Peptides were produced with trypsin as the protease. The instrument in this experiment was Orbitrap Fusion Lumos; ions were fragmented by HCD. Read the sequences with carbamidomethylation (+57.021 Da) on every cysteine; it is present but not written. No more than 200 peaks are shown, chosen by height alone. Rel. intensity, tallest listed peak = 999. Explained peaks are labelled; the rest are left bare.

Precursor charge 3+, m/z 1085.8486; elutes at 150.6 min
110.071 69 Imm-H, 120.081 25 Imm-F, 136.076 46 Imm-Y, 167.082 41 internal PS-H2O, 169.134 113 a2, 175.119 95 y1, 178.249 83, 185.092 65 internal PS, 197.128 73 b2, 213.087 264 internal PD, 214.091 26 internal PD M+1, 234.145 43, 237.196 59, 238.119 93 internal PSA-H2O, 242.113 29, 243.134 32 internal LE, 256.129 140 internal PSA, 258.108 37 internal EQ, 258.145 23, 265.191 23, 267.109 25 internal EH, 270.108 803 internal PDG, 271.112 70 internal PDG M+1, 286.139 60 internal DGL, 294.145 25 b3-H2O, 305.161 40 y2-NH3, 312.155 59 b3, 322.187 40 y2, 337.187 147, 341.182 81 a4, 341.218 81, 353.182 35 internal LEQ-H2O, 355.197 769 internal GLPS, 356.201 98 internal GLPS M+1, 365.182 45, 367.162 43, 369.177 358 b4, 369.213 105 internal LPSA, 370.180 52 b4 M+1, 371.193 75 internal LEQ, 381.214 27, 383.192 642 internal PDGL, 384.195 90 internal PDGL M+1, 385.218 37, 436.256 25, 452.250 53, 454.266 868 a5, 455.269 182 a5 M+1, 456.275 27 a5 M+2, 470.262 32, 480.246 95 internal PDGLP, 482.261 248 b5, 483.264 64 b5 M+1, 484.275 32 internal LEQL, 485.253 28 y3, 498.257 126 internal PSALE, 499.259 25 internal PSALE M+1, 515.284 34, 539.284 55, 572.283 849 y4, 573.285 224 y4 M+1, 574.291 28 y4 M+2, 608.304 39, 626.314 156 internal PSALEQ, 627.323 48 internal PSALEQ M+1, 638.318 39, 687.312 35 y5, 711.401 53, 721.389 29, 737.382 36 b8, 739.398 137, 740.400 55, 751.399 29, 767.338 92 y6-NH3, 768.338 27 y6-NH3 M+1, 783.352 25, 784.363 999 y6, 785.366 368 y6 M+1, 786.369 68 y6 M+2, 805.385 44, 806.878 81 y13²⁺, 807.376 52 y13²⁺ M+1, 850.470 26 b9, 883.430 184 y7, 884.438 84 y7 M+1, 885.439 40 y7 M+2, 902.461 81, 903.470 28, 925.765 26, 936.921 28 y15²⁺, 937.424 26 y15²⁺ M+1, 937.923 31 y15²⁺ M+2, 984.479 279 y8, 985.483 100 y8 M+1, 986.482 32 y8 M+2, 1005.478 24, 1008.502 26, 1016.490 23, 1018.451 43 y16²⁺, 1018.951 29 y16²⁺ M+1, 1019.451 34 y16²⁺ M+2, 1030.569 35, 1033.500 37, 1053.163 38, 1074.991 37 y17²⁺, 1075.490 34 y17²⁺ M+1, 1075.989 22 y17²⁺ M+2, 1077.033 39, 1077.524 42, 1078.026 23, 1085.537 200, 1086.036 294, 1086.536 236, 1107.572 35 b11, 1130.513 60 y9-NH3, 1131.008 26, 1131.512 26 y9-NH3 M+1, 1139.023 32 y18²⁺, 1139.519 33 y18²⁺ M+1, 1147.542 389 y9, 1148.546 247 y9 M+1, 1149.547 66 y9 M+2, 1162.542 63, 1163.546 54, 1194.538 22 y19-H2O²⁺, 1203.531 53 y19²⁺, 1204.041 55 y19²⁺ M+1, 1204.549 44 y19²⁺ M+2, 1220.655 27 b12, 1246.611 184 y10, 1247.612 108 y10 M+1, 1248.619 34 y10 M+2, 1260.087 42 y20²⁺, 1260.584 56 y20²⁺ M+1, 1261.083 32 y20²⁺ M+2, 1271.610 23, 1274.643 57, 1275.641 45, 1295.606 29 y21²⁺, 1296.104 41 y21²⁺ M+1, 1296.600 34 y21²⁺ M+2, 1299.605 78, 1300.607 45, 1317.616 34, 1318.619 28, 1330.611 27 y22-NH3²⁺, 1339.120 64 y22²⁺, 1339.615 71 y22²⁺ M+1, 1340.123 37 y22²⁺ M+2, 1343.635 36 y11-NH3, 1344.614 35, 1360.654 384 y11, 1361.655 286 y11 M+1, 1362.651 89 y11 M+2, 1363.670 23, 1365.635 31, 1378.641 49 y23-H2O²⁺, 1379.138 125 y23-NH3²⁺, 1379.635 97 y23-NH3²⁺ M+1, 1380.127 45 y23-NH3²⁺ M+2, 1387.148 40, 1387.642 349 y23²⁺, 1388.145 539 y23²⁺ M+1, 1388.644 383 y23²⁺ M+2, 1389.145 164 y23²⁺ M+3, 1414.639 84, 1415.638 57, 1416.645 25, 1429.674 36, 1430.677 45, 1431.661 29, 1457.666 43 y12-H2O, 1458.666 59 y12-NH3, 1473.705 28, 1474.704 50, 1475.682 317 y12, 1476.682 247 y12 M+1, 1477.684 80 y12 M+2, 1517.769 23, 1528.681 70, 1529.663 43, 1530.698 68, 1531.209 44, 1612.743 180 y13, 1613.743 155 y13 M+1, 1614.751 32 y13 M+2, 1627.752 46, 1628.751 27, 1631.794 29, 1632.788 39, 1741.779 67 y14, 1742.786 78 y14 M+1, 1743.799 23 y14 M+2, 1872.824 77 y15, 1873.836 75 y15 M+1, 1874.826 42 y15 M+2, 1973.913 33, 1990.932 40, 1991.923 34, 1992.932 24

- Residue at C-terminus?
  Arginine, symbol R.

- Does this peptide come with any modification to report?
  Yes, record deamidation on N17.

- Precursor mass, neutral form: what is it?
  Neutral mass: 3254.524 Da; formula: (m/z − 1.00728) × 3.

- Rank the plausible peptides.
  VPDGLPSALEQLYMEHN[+0.9840]NVYTVPDSYFR
Confidence: 95%

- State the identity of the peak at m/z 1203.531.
  At m/z 1203.531: y19²⁺, corresponding to the last 19 residues (EQLYMEHNNVYTVPDSYFR), charge 2+.